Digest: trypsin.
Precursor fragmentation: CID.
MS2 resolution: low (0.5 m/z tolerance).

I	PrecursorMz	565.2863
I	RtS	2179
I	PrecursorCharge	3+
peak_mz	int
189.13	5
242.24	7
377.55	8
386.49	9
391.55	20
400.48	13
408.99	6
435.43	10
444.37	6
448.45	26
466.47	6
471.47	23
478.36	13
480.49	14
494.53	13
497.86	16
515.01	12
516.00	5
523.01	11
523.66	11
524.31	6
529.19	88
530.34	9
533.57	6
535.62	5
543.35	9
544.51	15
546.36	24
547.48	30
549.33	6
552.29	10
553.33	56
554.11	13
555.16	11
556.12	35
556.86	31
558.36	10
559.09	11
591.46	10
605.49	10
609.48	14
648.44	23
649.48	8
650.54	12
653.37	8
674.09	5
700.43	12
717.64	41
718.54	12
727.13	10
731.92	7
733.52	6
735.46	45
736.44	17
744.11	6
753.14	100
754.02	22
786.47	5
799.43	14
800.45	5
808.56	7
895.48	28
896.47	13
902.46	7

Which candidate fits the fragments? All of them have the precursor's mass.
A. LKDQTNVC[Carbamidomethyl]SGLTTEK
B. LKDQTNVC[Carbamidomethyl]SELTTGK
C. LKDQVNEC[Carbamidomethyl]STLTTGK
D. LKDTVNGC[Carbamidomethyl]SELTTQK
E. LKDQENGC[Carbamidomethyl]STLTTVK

Option A. Matched ions (b and y): 19 for A, 14 for B, 5 for C, 6 for D and 5 for E.

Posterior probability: 99%
Peak labels: 189.13 (y3++), 242.24 (b2), 400.48 (b7++), 448.45 (y8++), 471.47 (b8-H2O++), 478.36 (y4), 480.49 (b8++), 497.86 (y9++), 515.01 (b9-H2O++), 543.35 (b10-H2O++), 552.29 (b10++), 558.36 (a5), 591.46 (y5), 605.49 (y11++), 648.44 (y6), 649.48 (y6 isotope), 650.54 (b12-H2O++), 700.43 (b6), 727.13 (y13++), 735.46 (y7), 736.44 (y7 isotope), 799.43 (b7), 800.45 (b7 isotope), 895.48 (y8), 896.47 (y8 isotope)